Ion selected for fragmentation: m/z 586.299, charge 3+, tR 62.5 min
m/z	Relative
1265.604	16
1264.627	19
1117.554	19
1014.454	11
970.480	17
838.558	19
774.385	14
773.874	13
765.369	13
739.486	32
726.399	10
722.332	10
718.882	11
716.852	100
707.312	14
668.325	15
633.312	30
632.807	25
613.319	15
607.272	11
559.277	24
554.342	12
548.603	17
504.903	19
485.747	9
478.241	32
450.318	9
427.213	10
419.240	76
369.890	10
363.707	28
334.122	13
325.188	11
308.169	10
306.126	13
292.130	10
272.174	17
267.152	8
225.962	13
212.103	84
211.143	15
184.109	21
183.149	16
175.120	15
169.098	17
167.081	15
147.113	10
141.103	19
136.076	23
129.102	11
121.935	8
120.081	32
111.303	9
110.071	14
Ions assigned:
ion	m/z
y1 +R	175.120
y3 +PF	419.240
y4 +H(+57.02)	613.319
y5 +L	726.399
y5++	363.707
y7 +ED	970.480
y7++	485.747
y8 +F	1117.554
y8++	559.277
y9 +F	1264.627
y9++	632.807
y10++ +A	668.325
y11++ +P	716.852
y11+++	478.241
y12++ +N	773.874
y13+++ +P	548.603
b2 +IP	211.143
b3 +N	325.188
y12-NH3++	765.369
b9-NH3	1014.454
a2	183.149
internal PA-CO	141.103
internal PA	169.098
internal PN-CO	184.109
internal PN	212.103
internal LH(+57.02)	308.169
H immonium	110.071
F immonium	120.081
y9++ M+1	633.312
Leading candidate: IPNPAFFEDLH(+57.02)PFR
Chance of being right: 0.90
Alternative assignments: none found
Molecular formula: C84H117N21O21; Calculated monoisotopic mass: 1755.8733 Da; Explained intensity: 68%; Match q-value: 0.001; Neutral mass: 1755.875 Da; Residues the ladder does not order: E8-D9, P12-F13

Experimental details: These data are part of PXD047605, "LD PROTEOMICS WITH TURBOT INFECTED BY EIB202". Origin (species): Scophthalmus maximus. Sample details: material: liver lipid droplets; time: 48 hours post-injection; treatment: PBS injection (control). Proteolysis: trypsin. Mass spectrometer Q Exactive HF, fragmentation HCD.